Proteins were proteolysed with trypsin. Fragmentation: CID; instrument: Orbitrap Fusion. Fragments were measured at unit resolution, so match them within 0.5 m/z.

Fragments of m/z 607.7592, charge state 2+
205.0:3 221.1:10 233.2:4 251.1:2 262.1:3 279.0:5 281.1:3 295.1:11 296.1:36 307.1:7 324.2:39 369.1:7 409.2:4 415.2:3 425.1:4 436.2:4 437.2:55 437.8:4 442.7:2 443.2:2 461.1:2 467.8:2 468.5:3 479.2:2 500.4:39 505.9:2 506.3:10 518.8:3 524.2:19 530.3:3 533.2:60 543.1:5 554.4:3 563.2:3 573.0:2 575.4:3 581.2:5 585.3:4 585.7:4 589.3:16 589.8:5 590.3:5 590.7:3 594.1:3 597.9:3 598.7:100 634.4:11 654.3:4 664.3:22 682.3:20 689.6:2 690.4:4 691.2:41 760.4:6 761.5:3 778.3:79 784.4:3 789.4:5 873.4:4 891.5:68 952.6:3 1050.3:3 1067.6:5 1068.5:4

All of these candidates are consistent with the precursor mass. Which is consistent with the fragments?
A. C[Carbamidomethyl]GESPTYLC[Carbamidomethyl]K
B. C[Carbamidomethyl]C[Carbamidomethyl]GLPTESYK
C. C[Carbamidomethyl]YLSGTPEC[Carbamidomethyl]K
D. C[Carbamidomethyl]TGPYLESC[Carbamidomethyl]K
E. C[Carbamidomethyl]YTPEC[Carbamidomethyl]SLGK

The answer is C. Matched b and y ions: 2 for A, 2 for B, 13 for C, 3 for D and 4 for E.

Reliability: 99%
Fragment assignments:
307.1: y2
436.2: y3
533.2: y4
634.4: y5
691.2: y6
778.3: y7
891.5: y8
324.2: b2
437.2: b3
524.2: b4
581.2: b5
682.3: b6
760.4: y7-H2O
873.4: y8-H2O
506.3: b4-H2O
563.2: b5-H2O
664.3: b6-H2O
1050.3: b9-H2O
296.1: a2
409.2: a3
654.3: a6
598.7: precursor-H2O++
761.5: y7-H2O iso1